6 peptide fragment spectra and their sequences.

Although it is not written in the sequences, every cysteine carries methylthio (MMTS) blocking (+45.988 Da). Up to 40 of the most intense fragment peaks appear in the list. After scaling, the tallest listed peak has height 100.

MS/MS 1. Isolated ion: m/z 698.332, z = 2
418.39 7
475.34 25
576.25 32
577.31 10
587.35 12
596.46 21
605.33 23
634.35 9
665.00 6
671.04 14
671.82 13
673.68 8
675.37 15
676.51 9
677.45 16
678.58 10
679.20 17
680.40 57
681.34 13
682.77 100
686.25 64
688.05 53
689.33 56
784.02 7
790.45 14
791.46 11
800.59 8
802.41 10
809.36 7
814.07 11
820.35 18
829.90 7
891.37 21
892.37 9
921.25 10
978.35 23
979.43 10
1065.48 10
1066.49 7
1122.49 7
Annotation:
| m/z | ion |
|---|---|
| 475.34 | y4+ |
| 576.25 | y5+ |
| 675.37 | y6+ |
| 790.45 | y7+ |
| 891.37 | y8+ |
| 978.35 | y9+ |
| 1065.48 | y10+ |
| 1122.49 | y11+ |
| 605.33 | y12++ |
| 820.35 | b9+ |
| 921.25 | b10+ |
| 802.41 | b9-H2O+ |
| 689.33 | p-H2O++ |
| 577.31 | y5+ iso1 |
| 676.51 | y6+ iso1 |
| 892.37 | y8+ iso1 |
| 979.43 | y9+ iso1 |
| 1066.49 | y10+ iso1 |
Possible peptides: {"ADSGSSTDVTSIQK": "99%"}

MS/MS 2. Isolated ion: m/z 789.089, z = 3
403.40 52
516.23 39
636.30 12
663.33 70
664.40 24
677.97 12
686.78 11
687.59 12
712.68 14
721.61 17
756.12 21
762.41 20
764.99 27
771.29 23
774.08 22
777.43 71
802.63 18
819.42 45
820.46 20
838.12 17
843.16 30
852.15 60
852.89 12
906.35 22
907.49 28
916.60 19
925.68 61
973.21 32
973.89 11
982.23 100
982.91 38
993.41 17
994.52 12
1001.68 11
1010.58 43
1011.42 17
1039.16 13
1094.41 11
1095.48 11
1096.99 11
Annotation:
| m/z | ion |
|---|---|
| 403.40 | y4+ |
| 516.23 | y5+ |
| 663.33 | y6+ |
| 762.41 | y7+ |
| 819.42 | y8+ |
| 906.35 | y9+ |
| 993.41 | y10+ |
| 1094.41 | y11+ |
| 636.30 | b11++ |
| 686.78 | b12++ |
| 774.08 | b14++ |
| 852.15 | b16++ |
| 925.68 | b17++ |
| 982.23 | b18++ |
| 1010.58 | b19++ |
| 1039.16 | b20++ |
| 677.97 | b12-H2O++ |
| 721.61 | b13-H2O++ |
| 764.99 | b14-H2O++ |
| 843.16 | b16-H2O++ |
| 916.60 | b17-H2O++ |
| 973.21 | b18-H2O++ |
| 1001.68 | b19-H2O++ |
| 664.40 | y6+ iso1 |
| 820.46 | y8+ iso1 |
| 994.52 | y10+ iso1 |
Possible peptides: {"LLQGFDKQDLLTSSGVFLGGNR": "99%"}

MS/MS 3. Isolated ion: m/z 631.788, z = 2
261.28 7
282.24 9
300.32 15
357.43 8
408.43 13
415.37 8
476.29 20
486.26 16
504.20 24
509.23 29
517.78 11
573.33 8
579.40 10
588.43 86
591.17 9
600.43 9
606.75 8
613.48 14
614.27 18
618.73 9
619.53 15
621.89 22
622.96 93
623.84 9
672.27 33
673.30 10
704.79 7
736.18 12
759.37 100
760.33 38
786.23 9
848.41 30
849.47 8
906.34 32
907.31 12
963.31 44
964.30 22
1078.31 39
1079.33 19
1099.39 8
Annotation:
| m/z | ion |
|---|---|
| 261.28 | y2+ |
| 408.43 | y3+ |
| 509.23 | y4+ |
| 672.27 | y5+ |
| 759.37 | y6+ |
| 906.34 | y7+ |
| 963.31 | y8+ |
| 1078.31 | y9+ |
| 588.43 | y10++ |
| 300.32 | b3+ |
| 504.20 | b5+ |
| 591.17 | b6+ |
| 579.40 | y10-H2O++ |
| 282.24 | b3-H2O+ |
| 486.26 | b5-H2O+ |
| 573.33 | b6-H2O+ |
| 736.18 | b7-H2O+ |
| 1099.39 | b10-NH3+ |
| 622.96 | p-H2O++ |
| 673.30 | y5+ iso1 |
| 760.33 | y6+ iso1 |
| 907.31 | y7+ iso1 |
| 964.30 | y8+ iso1 |
| 1079.33 | y9+ iso1 |
Possible peptides: {"SPDGFSYTFNK": "99%"}

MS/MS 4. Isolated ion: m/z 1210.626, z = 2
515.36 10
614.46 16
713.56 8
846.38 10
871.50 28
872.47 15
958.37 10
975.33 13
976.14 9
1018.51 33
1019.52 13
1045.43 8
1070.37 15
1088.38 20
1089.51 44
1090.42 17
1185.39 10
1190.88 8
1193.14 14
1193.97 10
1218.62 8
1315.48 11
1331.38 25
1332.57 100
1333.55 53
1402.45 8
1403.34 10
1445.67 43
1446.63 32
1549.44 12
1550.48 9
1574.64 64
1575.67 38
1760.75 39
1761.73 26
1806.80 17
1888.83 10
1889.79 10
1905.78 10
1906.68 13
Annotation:
| m/z | ion |
|---|---|
| 515.36 | y5+ |
| 614.46 | y6+ |
| 713.56 | y7+ |
| 871.50 | y9+ |
| 1018.51 | y10+ |
| 1089.51 | y11+ |
| 1218.62 | y12+ |
| 1332.57 | y13+ |
| 1445.67 | y14+ |
| 1574.64 | y15+ |
| 1760.75 | y16+ |
| 1888.83 | y17+ |
| 846.38 | b7+ |
| 975.33 | b8+ |
| 1088.38 | b9+ |
| 1331.38 | b11+ |
| 1402.45 | b12+ |
| 1549.44 | b13+ |
| 1806.80 | b16+ |
| 1905.78 | b17+ |
| 1315.48 | y13-NH3+ |
| 958.37 | b8-NH3+ |
| 1070.37 | b9-H2O+ |
| 1185.39 | b10-NH3+ |
| 872.47 | y9+ iso1 |
| 976.14 | b8+ iso1 |
| 1019.52 | y10+ iso1 |
| 1090.42 | y11+ iso1 |
| 1333.55 | y13+ iso1 |
| 1446.63 | y14+ iso1 |
| 1550.48 | b13+ iso1 |
| 1575.67 | y15+ iso1 |
| 1761.73 | y16+ iso1 |
| 1889.79 | y17+ iso1 |
| 1906.68 | b17+ iso1 |
Possible peptides: {"TDDISQWEINEAFSAVVLAAIK": "99%"}

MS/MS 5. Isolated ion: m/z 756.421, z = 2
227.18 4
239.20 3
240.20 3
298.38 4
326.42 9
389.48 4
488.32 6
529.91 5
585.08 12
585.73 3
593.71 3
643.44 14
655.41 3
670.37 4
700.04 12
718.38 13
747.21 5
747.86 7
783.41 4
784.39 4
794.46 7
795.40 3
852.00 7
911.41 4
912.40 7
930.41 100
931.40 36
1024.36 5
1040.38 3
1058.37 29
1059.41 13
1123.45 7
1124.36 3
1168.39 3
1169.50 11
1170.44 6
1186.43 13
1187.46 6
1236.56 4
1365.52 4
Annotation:
| m/z | ion |
|---|---|
| 488.32 | y4+ |
| 718.38 | y6+ |
| 930.41 | y8+ |
| 1058.37 | y9+ |
| 529.91 | y9++ |
| 1186.43 | y10+ |
| 593.71 | y10++ |
| 643.44 | y11++ |
| 700.04 | y12++ |
| 227.18 | b2+ |
| 326.42 | b3+ |
| 794.46 | b7+ |
| 1024.36 | b9+ |
| 1123.45 | b10+ |
| 1236.56 | b11+ |
| 1365.52 | b12+ |
| 912.40 | y8-H2O+ |
| 1040.38 | y9-H2O+ |
| 1169.50 | y10-NH3+ |
| 585.08 | y10-H2O++ |
| 795.40 | b7+ iso1 |
| 931.40 | y8+ iso1 |
| 1059.41 | y9+ iso1 |
| 1124.36 | b10+ iso1 |
| 1170.44 | y10-NH3+ iso1 |
| 1187.46 | y10+ iso1 |
Possible peptides: {"[Acetyl]-ALVQKPDTEVIEK": "99%"}

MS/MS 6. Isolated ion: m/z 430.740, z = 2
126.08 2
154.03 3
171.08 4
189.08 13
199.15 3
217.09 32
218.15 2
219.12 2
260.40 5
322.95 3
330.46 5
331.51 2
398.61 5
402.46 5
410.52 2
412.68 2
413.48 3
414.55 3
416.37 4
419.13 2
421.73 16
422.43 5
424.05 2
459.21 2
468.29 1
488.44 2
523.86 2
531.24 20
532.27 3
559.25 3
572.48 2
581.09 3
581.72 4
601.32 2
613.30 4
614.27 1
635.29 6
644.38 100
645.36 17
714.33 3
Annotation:
| m/z | ion |
|---|---|
| 260.40 | y2+ |
| 402.46 | y4+ |
| 531.24 | y5+ |
| 644.38 | y6+ |
| 322.95 | y6++ |
| 217.09 | b2+ |
| 459.21 | b4+ |
| 601.32 | b6+ |
| 714.33 | b7+ |
| 199.15 | b2-H2O+ |
| 189.08 | a2+ |
| 421.73 | p-H2O++ |
| 532.27 | y5+ iso1 |
| 645.36 | y6+ iso1 |
Possible peptides: {"SEIEAALK": "99%"}

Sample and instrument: Sample origin: Bemisia tabaci. Whole-body proteomes of nine laboratory-reared whitefly populations from two cryptic species (MEAM1 and MED) differing in their ability to transmit Tomato yellow leaf curl virus were compared. The aim was to find insect and bacterial symbiont proteins associated with efficient virus transmission, with three biological and three technical replicates per population. Sample conditions: material: whole adult insects; medium: cotton seedlings. Protease for the digest: trypsin. The peptides were measured on LTQ Orbitrap Velos. Low-resolution MS/MS; allow 0.5 m/z on fragment masses.